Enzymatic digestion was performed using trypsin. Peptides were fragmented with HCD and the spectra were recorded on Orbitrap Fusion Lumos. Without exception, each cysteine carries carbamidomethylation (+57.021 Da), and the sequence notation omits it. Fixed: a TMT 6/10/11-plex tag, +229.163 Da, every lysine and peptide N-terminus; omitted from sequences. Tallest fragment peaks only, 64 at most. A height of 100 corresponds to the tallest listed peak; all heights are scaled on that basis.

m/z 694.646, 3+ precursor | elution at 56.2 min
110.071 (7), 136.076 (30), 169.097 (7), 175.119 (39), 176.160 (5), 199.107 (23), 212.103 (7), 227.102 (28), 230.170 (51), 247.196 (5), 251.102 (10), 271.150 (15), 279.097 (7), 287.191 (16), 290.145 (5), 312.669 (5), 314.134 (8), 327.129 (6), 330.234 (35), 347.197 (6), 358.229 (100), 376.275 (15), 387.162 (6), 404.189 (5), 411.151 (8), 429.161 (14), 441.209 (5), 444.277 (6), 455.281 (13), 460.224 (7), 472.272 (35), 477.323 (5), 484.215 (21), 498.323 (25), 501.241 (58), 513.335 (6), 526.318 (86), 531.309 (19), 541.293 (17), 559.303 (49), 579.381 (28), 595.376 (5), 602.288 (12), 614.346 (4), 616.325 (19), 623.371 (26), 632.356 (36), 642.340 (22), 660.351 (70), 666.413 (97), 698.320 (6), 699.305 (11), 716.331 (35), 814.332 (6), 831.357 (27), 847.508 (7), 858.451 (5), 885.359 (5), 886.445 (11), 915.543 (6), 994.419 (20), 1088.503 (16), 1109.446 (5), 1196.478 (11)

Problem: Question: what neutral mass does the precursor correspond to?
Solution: Using (m/z − 1.00728) × 3, the mass is 2080.916 Da.

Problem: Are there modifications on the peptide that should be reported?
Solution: Nope.

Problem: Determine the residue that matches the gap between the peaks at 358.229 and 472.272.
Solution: Gap of 114.043 observed, consistent with residue mass 114.043 for asparagine (N).

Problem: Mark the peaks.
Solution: imm Y 136.076 | y1 175.119 | int(TP) 199.107 | int(PN) 212.103 | int(PE) 227.102 | tag ion 230.170 | int(DY-CO) 251.102 | int(DY) 279.097 | y2 290.145 | int(PES) 314.134 | int(PND) 327.129 | a1 330.234 | b1 358.229 | y3-NH3 387.162 | y3 404.189 | int(PESD) 429.161 | a2 444.277 | b2 472.272 | y4-NH3 484.215 | y4 501.241 | a3 531.309 | b3-H2O 541.293 | b3 559.303 | y5 602.288 | a4 632.356 | b4-H2O 642.340 | b4 660.351 | y6-H2O 698.320 | y6-NH3 699.305 | y6 716.331 | y7-NH3 814.332 | y7 831.357 | a6 858.451 | b6 886.445 | y8 994.419 | b8 1088.503 | y9 1109.446 | y10 1196.478

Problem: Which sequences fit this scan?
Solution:
1. QNSTPESDYDNTPNDR: very high

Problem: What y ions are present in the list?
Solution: y1, y2, y3, y4, y5, y6, y7, y8, y9 and y10.